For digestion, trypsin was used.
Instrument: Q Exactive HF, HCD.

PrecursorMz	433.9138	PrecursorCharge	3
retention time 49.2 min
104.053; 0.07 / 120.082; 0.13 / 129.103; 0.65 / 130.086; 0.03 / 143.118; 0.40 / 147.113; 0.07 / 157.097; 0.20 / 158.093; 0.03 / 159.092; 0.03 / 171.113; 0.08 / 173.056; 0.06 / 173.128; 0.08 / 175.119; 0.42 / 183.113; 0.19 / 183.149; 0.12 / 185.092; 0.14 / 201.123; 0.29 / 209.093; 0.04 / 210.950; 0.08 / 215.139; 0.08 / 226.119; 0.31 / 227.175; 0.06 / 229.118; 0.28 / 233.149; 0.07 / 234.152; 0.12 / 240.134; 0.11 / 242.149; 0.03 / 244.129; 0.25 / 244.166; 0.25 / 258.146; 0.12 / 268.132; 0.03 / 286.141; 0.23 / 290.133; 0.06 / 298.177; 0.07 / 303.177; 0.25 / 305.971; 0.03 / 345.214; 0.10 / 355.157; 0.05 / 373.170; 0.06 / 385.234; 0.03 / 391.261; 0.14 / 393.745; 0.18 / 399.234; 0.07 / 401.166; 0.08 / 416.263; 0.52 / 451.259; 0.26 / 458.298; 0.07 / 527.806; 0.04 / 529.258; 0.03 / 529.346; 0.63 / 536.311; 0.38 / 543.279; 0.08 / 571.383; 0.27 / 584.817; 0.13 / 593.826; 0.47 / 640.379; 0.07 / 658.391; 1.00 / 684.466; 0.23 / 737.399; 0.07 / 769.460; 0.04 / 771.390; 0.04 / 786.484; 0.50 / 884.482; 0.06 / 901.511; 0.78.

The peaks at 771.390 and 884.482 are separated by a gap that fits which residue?
The gap equals 113.092 and corresponds to leucine or isoleucine (L/I), which has a residue mass of 113.084.

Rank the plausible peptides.
IDGIDKEILQR, probability 99%

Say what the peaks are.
[(175.119, "y1"), (303.177, "y2"), (416.263, "y3"), (529.346, "y4"), (658.391, "y5"), (786.484, "y6"), (393.745, "y6^2"), (901.511, "y7"), (451.259, "y7^2"), (536.311, "y9^2"), (593.826, "y10^2"), (229.118, "b2"), (286.141, "b3"), (771.390, "b7"), (884.482, "b8"), (158.093, "y1-17"), (399.234, "y3-17"), (640.379, "y5-18"), (769.460, "y6-17"), (385.234, "y6-17^2"), (584.817, "y10-18^2"), (268.132, "b3-18"), (201.123, "a2"), (258.146, "a3"), (143.118, "internal GI-28"), (171.113, "internal GI"), (173.056, "internal DG"), (227.175, "internal IL"), (242.149, "internal LQ"), (244.129, "internal DK"), (373.170, "internal DKE"), (401.166, "internal DGID")]
Further peaks fit a co-eluting peptide: SPILITPK, 2+, precursor 434.78. Ions: y1 147.113, b2 185.092, y2 244.166, b3 298.177, y3 345.214, y4 458.298, y5 571.383, y6 684.466